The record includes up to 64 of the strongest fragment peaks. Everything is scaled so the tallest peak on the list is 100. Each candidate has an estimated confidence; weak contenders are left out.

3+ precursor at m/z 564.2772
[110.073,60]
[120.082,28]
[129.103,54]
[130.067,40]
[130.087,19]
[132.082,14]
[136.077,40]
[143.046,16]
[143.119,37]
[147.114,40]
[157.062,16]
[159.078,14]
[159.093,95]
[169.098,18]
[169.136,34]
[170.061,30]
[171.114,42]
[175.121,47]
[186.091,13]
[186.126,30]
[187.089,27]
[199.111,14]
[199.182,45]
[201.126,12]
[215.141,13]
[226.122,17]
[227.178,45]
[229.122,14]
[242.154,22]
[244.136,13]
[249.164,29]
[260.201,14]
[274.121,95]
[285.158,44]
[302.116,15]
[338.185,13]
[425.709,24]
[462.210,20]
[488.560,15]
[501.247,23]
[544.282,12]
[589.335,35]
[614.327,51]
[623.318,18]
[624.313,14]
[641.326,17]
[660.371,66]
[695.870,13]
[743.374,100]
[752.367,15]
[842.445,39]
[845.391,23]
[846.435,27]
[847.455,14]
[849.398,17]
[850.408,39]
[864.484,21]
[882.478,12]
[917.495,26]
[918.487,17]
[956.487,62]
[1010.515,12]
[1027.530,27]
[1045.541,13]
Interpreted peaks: y1-18 129.103, y1-17 130.087, y1 147.114, imm(W) 159.093, y2 260.201, a2 274.121, b2 302.116, y5 589.335, y6 660.371, b7 845.391, y7 846.435, y8 917.495, y9-18 1027.530, y9 1045.541
Best hit: DWTDKQAWASNQLK (prob. 99%)
Modifications: none; Monoisotopic mass: 1689.8111 Da; Error: -0.8 ppm; From protein: V-set and transmembrane domain-containing protein 2-like protein (VSTM2L, Q96N03); Neutral mass: 1689.810 Da; Residues the ladder does not order: D1-W2, T3-K5, S10-Q12
Another precursor seems to contribute: VANVELYYR/2 at m/z 563.80, with b2 171.114, y1 175.121, b3 285.158, y2 338.185, y3 501.247, y5 743.374, y6 842.445, y7 956.487

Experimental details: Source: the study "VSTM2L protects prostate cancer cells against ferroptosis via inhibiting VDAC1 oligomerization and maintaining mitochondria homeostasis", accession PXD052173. Taxon: Homo sapiens. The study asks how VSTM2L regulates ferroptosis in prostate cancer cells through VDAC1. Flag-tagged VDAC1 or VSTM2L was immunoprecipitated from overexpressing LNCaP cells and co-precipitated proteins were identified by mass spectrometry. Anti-Flag immunoprecipitation with protein A/G agarose from LNCaP lysates, SDS-PAGE, Coomassie staining, excision of differential bands, in-gel digestion; LC-MS/MS on Q Exactive HF. The sample: strain: LNCaP; material: cells; health: prostate cancer; genotype: overexpression of Flag-VDAC1; treatment: anti-Flag pull-down of VDAC1; extract: anti-Flag immunoprecipitate, gel bands. Proteins were proteolysed with trypsin. For these measurements the instrument was Q Exactive HF and fragmentation was done by HCD.